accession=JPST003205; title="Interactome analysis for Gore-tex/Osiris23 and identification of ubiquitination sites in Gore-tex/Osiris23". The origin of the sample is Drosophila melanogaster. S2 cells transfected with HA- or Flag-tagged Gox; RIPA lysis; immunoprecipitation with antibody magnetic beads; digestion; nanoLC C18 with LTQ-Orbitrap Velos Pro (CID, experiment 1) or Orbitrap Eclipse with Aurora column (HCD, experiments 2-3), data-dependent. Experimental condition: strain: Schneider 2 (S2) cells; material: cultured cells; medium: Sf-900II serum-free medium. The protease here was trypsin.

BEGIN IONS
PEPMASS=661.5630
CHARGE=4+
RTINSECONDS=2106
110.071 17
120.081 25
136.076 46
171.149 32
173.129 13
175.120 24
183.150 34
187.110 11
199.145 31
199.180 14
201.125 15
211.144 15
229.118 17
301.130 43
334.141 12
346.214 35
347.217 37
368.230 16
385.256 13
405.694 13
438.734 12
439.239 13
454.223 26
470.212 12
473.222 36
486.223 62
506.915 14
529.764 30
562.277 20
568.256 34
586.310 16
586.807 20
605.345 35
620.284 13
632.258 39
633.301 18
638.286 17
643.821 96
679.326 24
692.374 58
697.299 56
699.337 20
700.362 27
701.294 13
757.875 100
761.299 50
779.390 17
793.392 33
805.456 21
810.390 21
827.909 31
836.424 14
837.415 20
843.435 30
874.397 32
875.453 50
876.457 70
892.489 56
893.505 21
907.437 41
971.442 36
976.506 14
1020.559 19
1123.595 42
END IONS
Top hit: YHQHLHELLDLDASPLEYM(ox)M(ox)R, 0.99
Modified residues: oxidation on M19 and oxidation on M20; Elemental formula: C116H175N31O36S2; Cleavages seen: 13 of 20; Observed mass: 2642.223 Da
Assignments: 757.875: b12^2; 643.821: b10^2; 486.223: y7^2; 697.299: y5-CH4SO; 761.299: y5; 136.076: imm Y; 301.130: b2; 907.437: y7-CH4SO; 632.258: y4; 971.442: y7; 473.222: b7^2; 568.256: y4-CH4SO; 793.392: b13^2; 827.909: b14-H2O^2; 529.764: b8^2; 700.362: b11^2; 454.223: y7-CH4SO^2; 175.120: y1; 679.326: b5; 810.390: y6-CH4SO; 586.807: b9^2 13C; 110.071: imm H; 586.310: b9^2